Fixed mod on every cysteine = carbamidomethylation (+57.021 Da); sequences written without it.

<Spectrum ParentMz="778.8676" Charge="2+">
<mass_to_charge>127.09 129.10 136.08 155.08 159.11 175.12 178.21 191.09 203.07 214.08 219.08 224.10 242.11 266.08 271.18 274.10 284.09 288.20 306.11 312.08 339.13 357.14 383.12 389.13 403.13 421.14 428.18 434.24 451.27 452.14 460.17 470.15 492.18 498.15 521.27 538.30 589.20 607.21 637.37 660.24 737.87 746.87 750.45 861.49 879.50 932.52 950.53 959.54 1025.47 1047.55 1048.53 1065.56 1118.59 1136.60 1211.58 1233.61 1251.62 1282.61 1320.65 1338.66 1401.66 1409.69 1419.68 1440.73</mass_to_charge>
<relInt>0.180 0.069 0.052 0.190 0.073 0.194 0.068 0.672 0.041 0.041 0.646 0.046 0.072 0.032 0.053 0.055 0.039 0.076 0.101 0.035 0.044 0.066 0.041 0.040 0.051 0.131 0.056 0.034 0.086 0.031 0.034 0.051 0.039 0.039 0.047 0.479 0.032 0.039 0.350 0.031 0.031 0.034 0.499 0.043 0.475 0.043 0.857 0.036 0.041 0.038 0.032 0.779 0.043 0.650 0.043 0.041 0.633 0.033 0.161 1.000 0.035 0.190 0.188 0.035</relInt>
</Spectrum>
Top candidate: M(ox)ASDADAELVSYIR (99%)
Mods: oxidation on M1; Monoisotopic mass: 1555.7188 Da; Precursor error: +1.2 ppm; Bonds covered: 13 of 13; Measured neutral mass: 1555.721 Da; Order not fixed by the main ion series: none
Explained peaks:
mz,ion
175.12,y1
288.20,y2
451.27,y3
538.30,y4
637.37,y5
750.45,y6
879.50,y7
950.53,y8
1065.56,y9
1136.60,y10
1251.62,y11
1338.66,y12
1409.69,y13
219.08,b2
306.11,b3
421.14,b4
492.18,b5
607.21,b6
271.18,y2-17
434.24,y3-17
521.27,y4-17
861.49,y7-18
932.52,y8-18
1047.55,y9-18
1048.53,y9-17
1118.59,y10-18
1233.61,y11-18
1320.65,y12-18
155.08,b2-64
242.11,b3-64
357.14,b4-64
403.13,b4-18
428.18,b5-64
660.24,b7-18
191.09,a2
746.87,prec-64^2
203.07,int(SD)
274.10,int(ASD)
389.13,int(SDAD)
136.08,imm. Y

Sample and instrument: In terms of species, the sample is from Borreliella burgdorferi. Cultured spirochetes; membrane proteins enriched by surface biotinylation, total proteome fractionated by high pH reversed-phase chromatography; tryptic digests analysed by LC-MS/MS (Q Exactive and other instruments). The sample: run type: fraction series; strain: B31-5A4; extract: total proteome, high pH reversed-phase fractionation; fraction: fraction 11.